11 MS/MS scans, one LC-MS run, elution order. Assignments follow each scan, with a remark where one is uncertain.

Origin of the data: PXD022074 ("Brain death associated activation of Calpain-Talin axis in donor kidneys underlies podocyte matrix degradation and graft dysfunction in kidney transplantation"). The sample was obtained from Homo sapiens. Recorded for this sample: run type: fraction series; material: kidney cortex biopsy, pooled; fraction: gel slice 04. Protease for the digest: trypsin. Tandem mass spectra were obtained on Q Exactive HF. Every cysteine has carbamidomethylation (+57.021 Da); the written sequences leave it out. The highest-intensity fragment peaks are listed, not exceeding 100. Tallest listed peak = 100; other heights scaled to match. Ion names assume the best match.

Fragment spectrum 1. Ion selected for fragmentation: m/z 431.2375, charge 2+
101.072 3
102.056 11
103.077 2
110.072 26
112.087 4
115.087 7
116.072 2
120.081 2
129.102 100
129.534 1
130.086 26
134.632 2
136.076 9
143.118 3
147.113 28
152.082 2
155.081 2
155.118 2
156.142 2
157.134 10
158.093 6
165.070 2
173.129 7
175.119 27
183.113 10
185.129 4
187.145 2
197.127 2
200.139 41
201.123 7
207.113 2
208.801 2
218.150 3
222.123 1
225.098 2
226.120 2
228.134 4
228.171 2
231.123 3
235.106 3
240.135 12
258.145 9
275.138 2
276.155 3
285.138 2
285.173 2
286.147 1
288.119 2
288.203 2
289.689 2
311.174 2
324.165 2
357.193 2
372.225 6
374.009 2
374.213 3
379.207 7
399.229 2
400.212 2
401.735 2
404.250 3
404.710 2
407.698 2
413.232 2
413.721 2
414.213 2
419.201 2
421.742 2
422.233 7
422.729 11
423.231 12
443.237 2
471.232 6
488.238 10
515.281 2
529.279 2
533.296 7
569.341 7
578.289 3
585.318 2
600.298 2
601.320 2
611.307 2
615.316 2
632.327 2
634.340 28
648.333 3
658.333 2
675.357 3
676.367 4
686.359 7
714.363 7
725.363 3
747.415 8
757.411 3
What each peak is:
y1	147.113
y2	276.155
y3	404.250
y4	533.296
y5	634.340
y6^2	374.213
b2	228.134
y1-H2O	129.102
y1-NH3	130.086
y2-H2O	258.145
y4-H2O	515.281
b3-H2O	311.174
a2	200.139
p-H2O^2	422.233
int(TEKE)	488.238
immonium E	102.056
Suggested sequence: NLTEKEK (high)

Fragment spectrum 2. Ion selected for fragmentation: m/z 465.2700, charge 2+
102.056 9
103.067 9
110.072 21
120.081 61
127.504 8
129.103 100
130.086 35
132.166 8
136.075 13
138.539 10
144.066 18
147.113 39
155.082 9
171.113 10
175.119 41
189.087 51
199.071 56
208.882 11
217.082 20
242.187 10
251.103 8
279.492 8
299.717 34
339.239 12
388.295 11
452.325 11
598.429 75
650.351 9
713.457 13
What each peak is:
y1	147.113
y3	388.295
y5	598.429
y5^2	299.717
y6	713.457
b2	217.082
y1-H2O	129.103
y1-NH3	130.086
y2-H2O	242.187
b2-H2O	199.071
a2	189.087
int(PLK)	339.239
int(PLKL)	452.325
Suggested sequence: DTDPLKLK (fairly high)

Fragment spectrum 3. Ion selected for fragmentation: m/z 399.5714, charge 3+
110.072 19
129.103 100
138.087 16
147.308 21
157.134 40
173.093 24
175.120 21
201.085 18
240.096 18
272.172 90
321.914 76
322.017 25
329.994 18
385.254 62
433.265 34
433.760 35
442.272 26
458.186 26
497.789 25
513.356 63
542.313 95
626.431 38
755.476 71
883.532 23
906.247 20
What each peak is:
y1	175.120
y2	272.172
y3	385.254
y4	513.356
y5	626.431
y6	755.476
y7	883.532
y7^2	442.272
y9^2	542.313
y7-H2O^2	433.265
y7-NH3^2	433.760
y8-H2O^2	497.789
a2	157.134
int(AE-CO)	173.093
int(AE)	201.085
int(AEQE)	458.186
Suggested sequence: IAEQELKIPR (high)

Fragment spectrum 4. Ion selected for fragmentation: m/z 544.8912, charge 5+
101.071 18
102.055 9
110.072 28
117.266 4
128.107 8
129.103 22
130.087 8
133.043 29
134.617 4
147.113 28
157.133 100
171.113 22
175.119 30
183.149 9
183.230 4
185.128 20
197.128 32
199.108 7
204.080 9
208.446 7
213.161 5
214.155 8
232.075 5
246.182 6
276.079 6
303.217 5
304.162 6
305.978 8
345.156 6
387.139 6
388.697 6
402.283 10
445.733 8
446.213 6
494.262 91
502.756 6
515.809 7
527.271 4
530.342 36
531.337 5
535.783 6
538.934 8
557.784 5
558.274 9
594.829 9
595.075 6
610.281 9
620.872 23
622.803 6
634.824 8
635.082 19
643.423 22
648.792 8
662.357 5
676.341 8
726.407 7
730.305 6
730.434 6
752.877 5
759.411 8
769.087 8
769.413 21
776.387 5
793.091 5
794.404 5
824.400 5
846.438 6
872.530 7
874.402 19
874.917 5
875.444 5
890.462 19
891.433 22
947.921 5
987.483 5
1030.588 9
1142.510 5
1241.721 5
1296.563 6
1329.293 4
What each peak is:
y1	175.119
y2	303.217
y3	402.283
y4	530.342
y5	643.423
y7	872.530
y9	1030.588
y9^2	515.809
y11^2	620.872
y20^3	769.087
b2	185.128
b3	345.156
a2	157.133
immonium Q	101.071
immonium E	102.055
immonium H	110.072
immonium C(cam)	133.043
Suggested sequence: ALCAEADRLQQSHPLSATQIQVKR (fairly high)

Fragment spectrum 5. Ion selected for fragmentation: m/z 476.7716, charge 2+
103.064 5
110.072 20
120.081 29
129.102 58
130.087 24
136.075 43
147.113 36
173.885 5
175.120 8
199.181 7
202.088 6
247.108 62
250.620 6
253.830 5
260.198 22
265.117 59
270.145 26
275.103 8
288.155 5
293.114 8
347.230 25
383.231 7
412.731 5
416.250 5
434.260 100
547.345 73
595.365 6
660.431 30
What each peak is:
y1	147.113
y2	260.198
y3	347.230
y4	434.260
y5	547.345
y6	660.431
b2	293.114
y1-H2O	129.102
y1-NH3	130.087
y4-H2O	416.250
b2-H2O	275.103
a2	265.117
int(ISS-H2O)	270.145
int(ISS)	288.155
immonium Y	136.075
Suggested sequence: EYIISSLK (high)

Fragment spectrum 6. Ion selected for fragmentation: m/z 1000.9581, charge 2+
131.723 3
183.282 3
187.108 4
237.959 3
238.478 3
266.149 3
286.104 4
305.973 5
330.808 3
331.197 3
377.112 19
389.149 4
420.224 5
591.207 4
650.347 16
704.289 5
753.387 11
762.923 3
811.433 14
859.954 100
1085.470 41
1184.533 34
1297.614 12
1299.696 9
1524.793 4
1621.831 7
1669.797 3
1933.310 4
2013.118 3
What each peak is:
y7	753.387
y10	1085.470
y11	1184.533
y12	1297.614
b5	591.207
b6	704.289
a2	187.108
int(TCD)	377.112
int(CDL)	389.149
Suggested sequence: DVTCDLIVGCDGAYSTVR (fairly high)

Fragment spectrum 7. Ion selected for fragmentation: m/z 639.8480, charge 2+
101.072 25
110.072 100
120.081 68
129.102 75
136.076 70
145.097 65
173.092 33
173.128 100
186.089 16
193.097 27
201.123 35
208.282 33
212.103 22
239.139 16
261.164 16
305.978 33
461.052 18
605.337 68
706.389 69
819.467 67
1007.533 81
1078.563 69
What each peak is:
y5	605.337
y6	706.389
y7	819.467
y9	1007.533
y10	1078.563
b2	201.123
a2	173.128
immonium Y	136.076
Suggested sequence: SLAGMLTPYVAR (fairly high)

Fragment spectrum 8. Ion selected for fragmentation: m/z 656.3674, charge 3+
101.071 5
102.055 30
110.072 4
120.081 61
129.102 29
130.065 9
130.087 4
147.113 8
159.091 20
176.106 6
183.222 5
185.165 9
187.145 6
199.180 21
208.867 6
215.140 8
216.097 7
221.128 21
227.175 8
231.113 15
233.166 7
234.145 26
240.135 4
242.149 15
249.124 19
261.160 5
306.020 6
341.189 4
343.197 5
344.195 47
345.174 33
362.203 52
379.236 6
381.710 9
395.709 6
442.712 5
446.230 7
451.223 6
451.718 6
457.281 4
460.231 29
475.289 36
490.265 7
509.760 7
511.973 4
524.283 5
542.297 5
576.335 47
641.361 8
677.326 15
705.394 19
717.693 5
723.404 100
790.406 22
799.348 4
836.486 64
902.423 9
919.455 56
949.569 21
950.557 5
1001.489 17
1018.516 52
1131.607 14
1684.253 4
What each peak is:
y1	147.113
y2	234.145
y3	362.203
y4	475.289
y5	576.335
y6	723.404
y7	836.486
y8	949.569
b2	249.124
b6	677.326
b7	790.406
b7^2	395.709
b8	919.455
b8^2	460.231
b9	1018.516
b9^2	509.760
b10	1131.607
y1-H2O	129.102
y1-NH3	130.087
y3-H2O	344.195
y3-NH3	345.174
y4-H2O	457.281
y6-H2O	705.394
b2-H2O	231.113
b8-NH3	902.423
b8-H2O^2	451.223
b8-NH3^2	451.718
b9-NH3	1001.489
a2	221.128
int(TI-CO)	187.145
int(LL-CO)	199.180
int(TI)	215.140
int(QS)	216.097
int(LL)	227.175
int(LF-CO)	233.166
int(IQ)	242.149
int(LF)	261.160
int(TIQ)	343.197
int(FTIQ)	490.265
immonium Q	101.071
immonium E	102.055
immonium F	120.081
Suggested sequence: FTEKGNLEVLLFTIQSK (high)

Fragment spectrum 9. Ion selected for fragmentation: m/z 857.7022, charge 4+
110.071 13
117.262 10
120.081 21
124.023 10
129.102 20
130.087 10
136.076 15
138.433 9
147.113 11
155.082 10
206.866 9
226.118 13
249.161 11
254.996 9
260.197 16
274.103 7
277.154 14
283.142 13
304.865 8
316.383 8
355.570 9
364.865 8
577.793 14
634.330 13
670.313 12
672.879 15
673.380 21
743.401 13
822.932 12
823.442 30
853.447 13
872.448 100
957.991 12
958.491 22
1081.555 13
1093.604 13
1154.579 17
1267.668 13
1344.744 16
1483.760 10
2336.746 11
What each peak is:
y1	147.113
y2	260.197
y12	1344.744
y12^2	672.879
y16^2	822.932
y19^2	957.991
b7	743.401
b8	872.448
b12	1154.579
b12^2	577.793
b13	1267.668
b13^2	634.330
y1-H2O	129.102
y1-NH3	130.087
p-NH3^4	853.447
int(PG)	155.082
int(PGA)	226.118
int(PGAG)	283.142
immonium F	120.081
y12^2+i	673.380
y19^2+i	958.491
Suggested sequence: SSRGLELEPGAGLFVAQAGGADPDKFQGVIAELK (fairly high)

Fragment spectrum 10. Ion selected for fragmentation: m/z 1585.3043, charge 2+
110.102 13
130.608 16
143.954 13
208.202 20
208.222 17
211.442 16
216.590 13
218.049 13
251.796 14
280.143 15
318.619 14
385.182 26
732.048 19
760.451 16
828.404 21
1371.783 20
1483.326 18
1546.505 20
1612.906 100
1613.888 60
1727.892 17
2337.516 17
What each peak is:
y8	760.451
y14	1371.783
y17	1612.906
y18	1727.892
b4	385.182
b8	828.404
Suggested sequence: ANQAIQMACQNLVDPGSSPSQVLSAATIVAK (low)

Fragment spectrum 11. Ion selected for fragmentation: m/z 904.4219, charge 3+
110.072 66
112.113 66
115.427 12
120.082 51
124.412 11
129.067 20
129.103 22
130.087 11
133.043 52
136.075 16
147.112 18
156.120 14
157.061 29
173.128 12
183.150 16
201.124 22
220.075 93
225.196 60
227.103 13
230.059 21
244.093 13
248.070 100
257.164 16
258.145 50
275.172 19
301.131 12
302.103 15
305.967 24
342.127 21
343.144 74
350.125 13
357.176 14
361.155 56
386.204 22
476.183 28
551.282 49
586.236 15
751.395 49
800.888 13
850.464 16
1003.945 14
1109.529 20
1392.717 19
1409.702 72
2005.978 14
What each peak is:
y1	147.112
y2	275.172
y4	551.282
y6	751.395
y7	850.464
y11	1409.702
b2	248.070
b3	361.155
b4	476.183
y1-H2O	129.103
y1-NH3	130.087
y2-NH3	258.145
y3-H2O	386.204
y18-H2O^2	1109.529
b2-H2O	230.059
b3-H2O	343.144
b5-H2O	586.236
a1	133.043
a2	220.075
int(SL-CO)	173.128
int(SL)	201.124
int(PE)	227.103
int(DQ)	244.093
int(LDQ)	357.176
immonium H	110.072
immonium F	120.082
Suggested sequence: CSLDQLDDAFHPEWFVSLFEQK (fairly high)